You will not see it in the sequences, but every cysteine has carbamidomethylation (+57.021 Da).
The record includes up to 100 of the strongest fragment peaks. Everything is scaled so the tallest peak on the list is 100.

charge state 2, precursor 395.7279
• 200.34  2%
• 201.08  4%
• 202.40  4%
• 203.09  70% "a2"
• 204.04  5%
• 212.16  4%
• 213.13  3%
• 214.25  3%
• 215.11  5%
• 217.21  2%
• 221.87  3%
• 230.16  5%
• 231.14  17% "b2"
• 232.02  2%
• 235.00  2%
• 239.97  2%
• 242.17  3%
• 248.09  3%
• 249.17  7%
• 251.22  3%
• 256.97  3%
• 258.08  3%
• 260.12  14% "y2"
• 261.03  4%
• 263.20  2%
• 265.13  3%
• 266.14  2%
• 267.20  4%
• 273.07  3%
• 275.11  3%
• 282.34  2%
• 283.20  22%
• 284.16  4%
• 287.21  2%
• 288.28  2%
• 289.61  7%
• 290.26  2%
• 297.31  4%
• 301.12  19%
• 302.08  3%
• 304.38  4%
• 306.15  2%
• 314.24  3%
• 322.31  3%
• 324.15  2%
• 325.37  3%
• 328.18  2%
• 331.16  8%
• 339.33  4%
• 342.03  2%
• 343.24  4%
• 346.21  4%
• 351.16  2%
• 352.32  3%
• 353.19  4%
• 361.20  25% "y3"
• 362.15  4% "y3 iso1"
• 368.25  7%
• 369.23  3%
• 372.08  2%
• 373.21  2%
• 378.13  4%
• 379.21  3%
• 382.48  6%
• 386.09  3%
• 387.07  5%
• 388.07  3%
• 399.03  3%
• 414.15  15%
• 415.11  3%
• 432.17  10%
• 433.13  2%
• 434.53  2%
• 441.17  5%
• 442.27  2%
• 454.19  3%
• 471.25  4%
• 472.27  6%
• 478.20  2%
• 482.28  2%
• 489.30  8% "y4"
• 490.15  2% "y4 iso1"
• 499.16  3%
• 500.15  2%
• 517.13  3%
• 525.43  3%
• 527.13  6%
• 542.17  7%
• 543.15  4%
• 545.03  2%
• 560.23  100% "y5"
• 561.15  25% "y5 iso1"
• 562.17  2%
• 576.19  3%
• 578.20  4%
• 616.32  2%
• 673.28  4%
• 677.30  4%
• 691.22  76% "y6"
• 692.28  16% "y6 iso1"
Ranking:
  VMAQTIK (95%)
Modified residues: none
Calculated monoisotopic mass: 789.4419 Da
Error: -0.8 ppm
Bond coverage: 5 of 6
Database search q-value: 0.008
Order taken from the database: I6-K7

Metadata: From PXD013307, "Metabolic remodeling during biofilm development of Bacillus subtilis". The biological source of the sample is Bacillus subtilis subsp. subtilis NCIB 3610 = ATCC 6051 = DSM 10. Recorded for this sample: strain: NCIB 3610; material: pellicle biofilm cells; time: 32 h. enzyme=trypsin. Method used for fragmentation: HCD. Fragment masses are of low resolution, good to about 0.5 m/z.